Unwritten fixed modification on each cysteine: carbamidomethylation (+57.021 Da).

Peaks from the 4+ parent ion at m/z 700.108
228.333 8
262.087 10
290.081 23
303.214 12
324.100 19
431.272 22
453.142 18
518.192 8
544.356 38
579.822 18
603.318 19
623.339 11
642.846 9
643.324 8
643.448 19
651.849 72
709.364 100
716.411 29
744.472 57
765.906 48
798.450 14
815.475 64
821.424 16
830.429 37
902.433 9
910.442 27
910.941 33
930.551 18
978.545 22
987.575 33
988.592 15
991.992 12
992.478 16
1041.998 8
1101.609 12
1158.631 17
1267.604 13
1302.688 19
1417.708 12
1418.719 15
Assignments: 303.214 y_2, 431.272 y_3, 544.356 y_4, 744.472 y_6, 930.551 y_7, 987.575 y_8, 1101.609 y_9, 1158.631 y_10, 579.822 y_10 2+, 623.339 y_11 2+, 1302.688 y_12, 651.849 y_12 2+, 1417.708 y_13, 709.364 y_13 2+, 765.906 y_14 2+, 830.429 y_15 2+, 910.442 y_16 2+, 603.318 b_5, 716.411 b_6, 815.475 b_7, 978.545 b_8, 1267.604 b_10, 642.846 y_12-H2O 2+, 821.424 y_15-H2O 2+, 798.450 b_7-NH3, 262.087 internal CE-CO, 290.081 internal CE, 324.100 internal YC, 453.142 internal YCE, 518.192 internal CEID, 910.941 y_16 2+ 13C, 1418.719 y_13 13C
Putative peptide: AKQQFLVYCEIDGSGNGWTVLQKR
Assignment confidence: confident, 99%
Modified residues: only the fixed ones | Monoisotopic mass: 2796.4017 Da | Intensity explained: 90% | Bonds covered: 17 of 23 | Species: Mus musculus | Neutral mass: 2796.403 Da | Order taken from the database: A1-F5, T19-V20, K23-R24

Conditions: Species: Mus musculus. The study checks by N-glycoproteomics whether knocking out Fut8, the enzyme that adds core fucose, removes core fucosylation from mouse platelet proteins. Platelet lysates from healthy wild-type mice (n = 3) and Fut8 knockout mice (n = 3) were compared. Conditions of this sample: material: platelet lysate; extract: HILIC glycopeptide enrichment of tryptic peptides. The proteins had been digested by trypsin. Spectra were recorded on Orbitrap Exploris 480 using HCD fragmentation.